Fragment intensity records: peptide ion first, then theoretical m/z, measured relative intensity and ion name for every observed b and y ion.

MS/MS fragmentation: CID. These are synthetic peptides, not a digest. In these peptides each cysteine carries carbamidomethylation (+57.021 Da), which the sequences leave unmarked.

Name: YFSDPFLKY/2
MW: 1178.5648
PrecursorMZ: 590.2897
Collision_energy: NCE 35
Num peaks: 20
182.081 4 y1
310.176 17 y2
311.139 34 b2
334.194 1 y5²⁺
391.708 1 y6²⁺
398.171 6 b3
423.260 3 y3
435.224 1 y7²⁺
499.753 2 b8²⁺
508.758 2 y8²⁺
513.198 17 b4
570.329 1 y4
610.251 1 b5
667.381 33 y5
757.319 3 b6
782.408 9 y6
869.440 100 y7
870.403 60 b7
998.498 14 b8
1016.509 5 y8

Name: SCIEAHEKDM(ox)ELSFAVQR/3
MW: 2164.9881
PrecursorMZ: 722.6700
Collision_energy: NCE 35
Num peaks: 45
237.145 1 y4²⁺
248.070 13 b2
303.178 7 y2
310.679 1 y5²⁺
349.650 1 b6²⁺
354.195 1 y6²⁺
361.154 7 b3
402.246 11 y3
414.171 1 b7²⁺
473.283 25 y4
475.259 2 y8²⁺
478.219 1 b8²⁺
490.197 5 b4
535.732 11 b9²⁺
548.776 4 y9²⁺
561.234 6 b5
609.250 9 b10²⁺
620.352 37 y5
670.337 17 y11²⁺
673.771 17 b11²⁺
698.293 22 b6
707.383 100 y6
730.313 4 b12²⁺
734.859 8 y12²⁺
773.829 14 b13²⁺
803.388 41 y13²⁺
820.468 28 y7
827.335 11 b7
838.907 41 y14²⁺
847.363 9 b14²⁺
882.882 5 b15²⁺
903.428 54 y15²⁺
932.416 12 b16²⁺
949.510 11 y8
955.430 7 b8
959.970 50 y16²⁺
996.445 5 b17²⁺
1070.457 6 b9
1096.546 4 y9
1211.573 4 y10
1217.493 1 b10
1339.667 2 y11
1346.535 1 b11
1459.619 1 b12
1468.710 1 y12

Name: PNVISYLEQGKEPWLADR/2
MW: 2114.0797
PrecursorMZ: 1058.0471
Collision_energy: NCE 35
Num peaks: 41
311.171 4 b3
361.183 4 y3
424.255 7 b4
474.267 5 y4
511.287 2 b5
536.283 1 y9²⁺
600.312 1 y10²⁺
615.330 1 b11²⁺
660.346 4 y5
674.351 5 b6
721.375 1 y12²⁺
757.399 100 y6
787.435 5 b7
802.907 5 y13²⁺
821.417 1 b14²⁺
846.423 11 y14²⁺
877.959 1 b15²⁺
886.442 37 y7
902.965 15 y15²⁺
913.478 2 b16²⁺
916.477 10 b8
952.499 13 y16²⁺
1009.521 7 y17²⁺
1014.537 20 y8
1044.536 8 b9
1071.558 38 y9
1101.557 4 b10
1199.617 26 y10
1229.652 17 b11
1328.659 40 y11
1358.695 45 b12
1441.743 31 y12
1455.748 1 b13
1604.807 15 y13
1641.827 5 b14
1691.839 29 y14
1754.911 5 b15
1804.923 5 y15
1825.948 2 b16
1903.991 1 y16
1940.975 17 b17

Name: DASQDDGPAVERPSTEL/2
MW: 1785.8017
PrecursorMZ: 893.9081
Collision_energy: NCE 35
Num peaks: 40
261.145 1 y2
274.103 1 b3
362.192 1 y3
402.162 2 b4
449.224 1 y4
501.267 1 y9²⁺
517.189 7 b5
546.277 34 y5
549.793 1 y10²⁺
578.304 1 y11²⁺
621.273 1 b12²⁺
632.216 11 b6
669.800 1 b13²⁺
689.237 6 b7
693.331 1 y13²⁺
702.378 64 y6
713.316 1 b14²⁺
757.360 15 y14²⁺
763.840 7 b15²⁺
786.290 1 b8
800.876 40 y15²⁺
828.361 48 b16²⁺
831.421 100 y7
836.395 10 y16²⁺
857.327 19 b9
930.489 39 y8
956.396 43 b10
1001.526 2 y9
1085.438 31 b11
1098.579 22 y10
1155.600 33 y11
1241.539 63 b12
1270.627 14 y12
1338.592 1 b13
1385.654 13 y13
1425.624 5 b14
1513.713 1 y14
1526.672 4 b15
1600.745 1 y15
1655.714 1 b16